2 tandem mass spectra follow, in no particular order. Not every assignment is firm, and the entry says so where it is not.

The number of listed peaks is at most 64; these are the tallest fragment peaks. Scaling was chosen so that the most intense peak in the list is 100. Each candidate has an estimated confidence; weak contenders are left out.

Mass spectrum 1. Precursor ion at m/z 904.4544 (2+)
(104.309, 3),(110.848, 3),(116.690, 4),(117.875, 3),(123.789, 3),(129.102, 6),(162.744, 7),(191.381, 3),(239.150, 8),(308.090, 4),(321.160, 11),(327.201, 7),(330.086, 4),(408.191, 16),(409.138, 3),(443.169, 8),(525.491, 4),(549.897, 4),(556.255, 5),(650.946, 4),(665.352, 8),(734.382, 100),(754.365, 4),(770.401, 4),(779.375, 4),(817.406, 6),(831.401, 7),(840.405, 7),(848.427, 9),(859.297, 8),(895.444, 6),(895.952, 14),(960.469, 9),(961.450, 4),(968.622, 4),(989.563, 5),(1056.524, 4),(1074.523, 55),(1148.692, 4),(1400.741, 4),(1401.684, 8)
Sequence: VRYSLDPENPTKSC[+71.0371]K (0.40)
Observed mass: 1806.894 Da
Matched peaks: 734.382 (b6); 1074.523 (b9); 408.191 (y3); 895.952 (prec-NH3^2+); 321.160 (y2); 960.469 (b8); 848.427 (y7); 239.150 (b2-NH3); 831.401 (b14^2+); 327.201 (internal-PTK); 129.102 (y1-H2O); 895.444 (prec-H2O^2+); 1056.524 (b9-H2O)

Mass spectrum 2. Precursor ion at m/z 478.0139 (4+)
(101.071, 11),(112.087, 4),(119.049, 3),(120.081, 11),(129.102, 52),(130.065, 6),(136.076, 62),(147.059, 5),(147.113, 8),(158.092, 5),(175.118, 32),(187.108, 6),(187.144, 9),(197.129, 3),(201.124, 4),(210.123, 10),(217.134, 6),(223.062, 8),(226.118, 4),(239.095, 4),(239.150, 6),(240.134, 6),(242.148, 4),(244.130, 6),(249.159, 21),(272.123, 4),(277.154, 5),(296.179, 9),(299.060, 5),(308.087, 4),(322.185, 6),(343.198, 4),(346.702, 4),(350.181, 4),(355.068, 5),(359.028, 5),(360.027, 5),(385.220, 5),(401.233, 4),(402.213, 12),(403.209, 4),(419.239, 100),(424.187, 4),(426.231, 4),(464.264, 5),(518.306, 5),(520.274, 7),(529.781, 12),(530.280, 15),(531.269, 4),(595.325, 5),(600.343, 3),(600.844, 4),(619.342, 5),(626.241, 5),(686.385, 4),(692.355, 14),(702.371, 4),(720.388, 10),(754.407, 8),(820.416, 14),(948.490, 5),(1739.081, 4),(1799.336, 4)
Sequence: YLKDVTLQKQC[+71.0371]VPFR (0.90)
Elemental formula: C87H141N23O23S
Precursor error: -1.4 ppm
Share of listed intensity explained: 61%
Cleavages seen: 10 of 14
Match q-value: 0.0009
Source protein: Large ribosomal subunit protein uL22 (RPL17, P18621)
Position in protein: 47-61
Observed mass: 1908.026 Da
Residues the ladder does not order: Y1-L2, K3-D4, L7-K9
Matched peaks: 419.239 (y3); 136.076 (imm. Y); 175.118 (y1); 249.159 (a2); 820.416 (y6); 692.355 (y5); 402.213 (y3-NH3); 101.071 (imm. Q); 120.081 (imm. F); 210.123 (y3^2+); 720.388 (b6); 520.274 (b4); 322.185 (y2); 244.130 (internal-KD); 518.306 (y4); 619.342 (b5); 385.220 (internal-QKQ); 158.092 (y1-NH3); 277.154 (b2); 595.325 (y9^2+); 600.844 (b10-H2O^2+ isotope); 686.385 (y11-H2O^2+); 242.148 (internal-LQ); 343.198 (internal-KDV); 112.087 (imm. R-NH3); 201.124 (internal-VT); 702.371 (b6-H2O); 197.129 (internal-VP); 600.343 (b10-H2O^2+)

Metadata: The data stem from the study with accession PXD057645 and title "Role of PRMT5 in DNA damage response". The sample was obtained from Homo sapiens. Experimental condition: treatment: untreated. The digestion used trypsin. Instrument: Orbitrap Exploris 240 (fragmentation by HCD).